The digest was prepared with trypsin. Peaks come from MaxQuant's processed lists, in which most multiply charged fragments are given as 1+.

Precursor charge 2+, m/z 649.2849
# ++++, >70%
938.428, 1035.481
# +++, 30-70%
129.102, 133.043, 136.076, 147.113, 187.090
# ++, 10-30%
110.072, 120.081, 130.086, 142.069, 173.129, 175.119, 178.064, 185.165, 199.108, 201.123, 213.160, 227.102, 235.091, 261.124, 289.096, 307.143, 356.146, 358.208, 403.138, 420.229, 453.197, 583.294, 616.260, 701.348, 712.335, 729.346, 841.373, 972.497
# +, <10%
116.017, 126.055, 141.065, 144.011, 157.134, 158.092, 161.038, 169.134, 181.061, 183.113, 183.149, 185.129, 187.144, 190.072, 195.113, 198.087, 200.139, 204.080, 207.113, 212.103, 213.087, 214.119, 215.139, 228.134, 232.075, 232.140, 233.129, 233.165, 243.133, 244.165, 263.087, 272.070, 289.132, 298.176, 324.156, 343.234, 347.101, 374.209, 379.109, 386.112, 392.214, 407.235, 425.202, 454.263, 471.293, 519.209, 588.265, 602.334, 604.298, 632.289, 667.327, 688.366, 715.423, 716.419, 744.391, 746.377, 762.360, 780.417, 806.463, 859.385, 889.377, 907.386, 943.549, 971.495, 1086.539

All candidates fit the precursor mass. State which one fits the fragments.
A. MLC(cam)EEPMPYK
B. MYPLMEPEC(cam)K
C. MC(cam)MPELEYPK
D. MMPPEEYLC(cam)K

D: MMPPEEYLC(cam)K.

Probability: 99%
Annotation: {"y(1)-H2O": 129.10, "y(1)-NH3": 130.09, "imm C(cam)": 133.04, "imm Y": 136.08, "y(1)": 147.11, "a(2)": 235.09, "b(2)": 263.09, "y(2)-H2O": 289.13, "y(2)": 307.14, "internal PPE": 324.16, "internal PEE": 356.15, "y(3)": 420.23, "internal PPEE": 453.20, "internal PEEY": 519.21, "y(4)": 583.29, "internal PPEEY": 616.26, "internal PEEYL": 632.29, "y(5)": 712.34, "internal PPEEYL": 729.35, "y(6)": 841.37, "y(7)": 938.43, "y(8)": 1035.48}